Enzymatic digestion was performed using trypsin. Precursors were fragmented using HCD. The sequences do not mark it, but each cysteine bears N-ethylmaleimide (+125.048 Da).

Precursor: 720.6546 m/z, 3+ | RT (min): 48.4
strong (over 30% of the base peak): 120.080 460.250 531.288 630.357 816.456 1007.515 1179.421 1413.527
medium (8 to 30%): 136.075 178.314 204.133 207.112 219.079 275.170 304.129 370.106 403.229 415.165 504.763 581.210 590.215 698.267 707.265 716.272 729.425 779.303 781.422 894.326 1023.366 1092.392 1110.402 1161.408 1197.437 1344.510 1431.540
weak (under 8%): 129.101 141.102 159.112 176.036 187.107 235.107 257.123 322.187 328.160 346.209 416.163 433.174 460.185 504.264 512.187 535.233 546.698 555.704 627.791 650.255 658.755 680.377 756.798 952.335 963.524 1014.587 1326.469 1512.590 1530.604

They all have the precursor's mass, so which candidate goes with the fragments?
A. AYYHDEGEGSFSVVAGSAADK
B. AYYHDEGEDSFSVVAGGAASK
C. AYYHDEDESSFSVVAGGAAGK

The answer is C.

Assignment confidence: 99%
Peak annotations:
  120.080 F immonium
  129.101 y1-H2O
  136.075 Y immonium
  187.107 y2-NH3
  204.133 y2
  207.112 a2
  235.107 b2
  257.123 internal-AGGA
  275.170 y3
  346.209 y4
  403.229 y5
  460.250 y6
  512.187 b8 2+
  531.288 y7
  535.233 b4
  546.698 b9-H2O 2+
  555.704 b9 2+
  590.215 b10-H2O 2+
  630.357 y8
  650.255 b5
  707.265 b12-H2O 2+
  716.272 b12 2+
  729.425 y9
  756.798 b13-H2O 2+
  779.303 b6
  816.456 y10
  894.326 b7
  963.524 y11
  1023.366 b8
  1092.392 b9-H2O
  1110.402 b9
  1179.421 b10-H2O
  1197.437 b10
  1344.510 b11
  1413.527 b12-H2O
  1431.540 b12
  1512.590 b13-H2O
  1530.604 b13